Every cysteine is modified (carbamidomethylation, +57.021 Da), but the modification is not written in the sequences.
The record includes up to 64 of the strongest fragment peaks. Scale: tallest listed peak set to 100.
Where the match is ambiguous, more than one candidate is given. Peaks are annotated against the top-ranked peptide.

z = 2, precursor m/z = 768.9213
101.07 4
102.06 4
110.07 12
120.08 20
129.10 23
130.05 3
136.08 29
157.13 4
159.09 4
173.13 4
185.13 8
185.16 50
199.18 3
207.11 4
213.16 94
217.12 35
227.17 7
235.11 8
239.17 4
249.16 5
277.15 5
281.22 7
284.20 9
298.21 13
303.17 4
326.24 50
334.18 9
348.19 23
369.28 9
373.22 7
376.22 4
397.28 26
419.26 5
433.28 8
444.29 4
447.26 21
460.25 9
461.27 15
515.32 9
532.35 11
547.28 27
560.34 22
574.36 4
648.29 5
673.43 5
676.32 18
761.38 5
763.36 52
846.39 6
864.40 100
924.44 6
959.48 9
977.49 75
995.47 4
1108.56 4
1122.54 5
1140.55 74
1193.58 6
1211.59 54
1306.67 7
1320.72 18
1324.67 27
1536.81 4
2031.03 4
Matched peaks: 102.06 y1-H2O+, 136.08 Y immonium, 157.13 int(LA-CO), 185.13 int(LA), 185.16 a2+, 199.18 int(LL-CO), 207.11 int(AY-CO), 213.16 b2+, 217.12 y2+, 227.17 int(LL), 235.11 int(AY), 249.16 int(YL-CO), 277.15 int(YL), 298.21 int(LLA), 326.24 b3+, 348.19 int(LAY), 369.28 a4+, 373.22 y3+, 397.28 b4+, 460.25 y4+, 461.27 int(LLAY), 532.35 a5+, 547.28 y5+, 560.34 b5+, 673.43 b6+, 676.32 y6+, 763.36 y7+, 846.39 y8-H2O+, 864.40 y8+, 959.48 y9-H2O+, 977.49 y9+, 1122.54 y10-H2O+, 1140.55 y10+, 1193.58 y11-H2O+, 1211.59 y11+, 1306.67 y12-H2O+, 1320.72 b12+, 1324.67 y12+
What it could be:
- VLLAYLTSESSRPT | high, 99%
Molecular formula: C68H113N17O23
Calculated monoisotopic mass: 1535.8195 Da
Mass error: +5.5 ppm
Explained intensity: 83%
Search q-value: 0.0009
Source protein: Pregnancy zone protein (Pzp, Q61838)
Position in protein: 1225-1238

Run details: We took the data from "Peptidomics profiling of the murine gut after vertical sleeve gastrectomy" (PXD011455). The sample under study is from Mus musculus. The study asks whether raised plasma GLP-1 and PYY after bariatric surgery come from changes in gut hormone production. Peptides were profiled in stomach, intestinal regions and pancreas of mice after vertical sleeve gastrectomy or sham surgery. Conditions of this sample: extract: 80% acetonitrile supernatant, HLB solid phase extraction, reduced and alkylated peptides. No digest: the peptides were measured without adding a protease. Instrument | Q Exactive.